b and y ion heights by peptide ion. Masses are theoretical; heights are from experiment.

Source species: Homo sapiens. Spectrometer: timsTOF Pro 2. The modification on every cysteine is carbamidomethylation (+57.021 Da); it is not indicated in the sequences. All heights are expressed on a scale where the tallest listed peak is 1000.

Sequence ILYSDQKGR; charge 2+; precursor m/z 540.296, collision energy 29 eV
m/z 227.175; intensity 167; ann b2
m/z 690.353; intensity 287; ann y6
m/z 848.451; intensity 19; ann b7
m/z 853.416; intensity 1000; ann y7
m/z 966.500; intensity 104; ann y8

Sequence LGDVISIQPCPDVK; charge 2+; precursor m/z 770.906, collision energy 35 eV
m/z 286.140; intensity 242; ann b3
m/z 385.208; intensity 701; ann b4
m/z 458.261; intensity 590; ann y4
m/z 498.292; intensity 335; ann b5
m/z 585.324; intensity 353; ann b6
m/z 698.408; intensity 317; ann b7
m/z 715.344; intensity 1000; ann y6
m/z 826.467; intensity 313; ann b8
m/z 843.403; intensity 300; ann y7
m/z 956.487; intensity 317; ann y8
m/z 1043.519; intensity 353; ann y9
m/z 1156.603; intensity 516; ann y10
m/z 1255.672; intensity 106; ann y11
m/z 1394.698; intensity 150; ann b13

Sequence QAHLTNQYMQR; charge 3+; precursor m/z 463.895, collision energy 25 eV
m/z 303.178; intensity 500; ann y2
m/z 434.218; intensity 1000; ann y3
m/z 551.294; intensity 151; ann b5
m/z 597.281; intensity 801; ann y4
m/z 665.337; intensity 408; ann b6
m/z 725.340; intensity 189; ann y5
m/z 793.395; intensity 543; ann b7
m/z 1053.515; intensity 490; ann y8

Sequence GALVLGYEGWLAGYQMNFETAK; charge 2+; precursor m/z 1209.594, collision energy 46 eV
m/z 448.240; intensity 752; ann y4
m/z 454.302; intensity 434; ann b5
m/z 595.309; intensity 690; ann y5
m/z 674.387; intensity 628; ann b7
m/z 709.352; intensity 451; ann y6
m/z 860.451; intensity 699; ann b9
m/z 968.451; intensity 734; ann y8
m/z 1046.531; intensity 283; ann b10
m/z 1131.514; intensity 97; ann y9
m/z 1159.615; intensity 451; ann b11
m/z 1188.535; intensity 416; ann y10
m/z 1230.652; intensity 310; ann b12
m/z 1259.573; intensity 469; ann y11
m/z 1372.657; intensity 203; ann y12
m/z 1615.757; intensity 1000; ann y14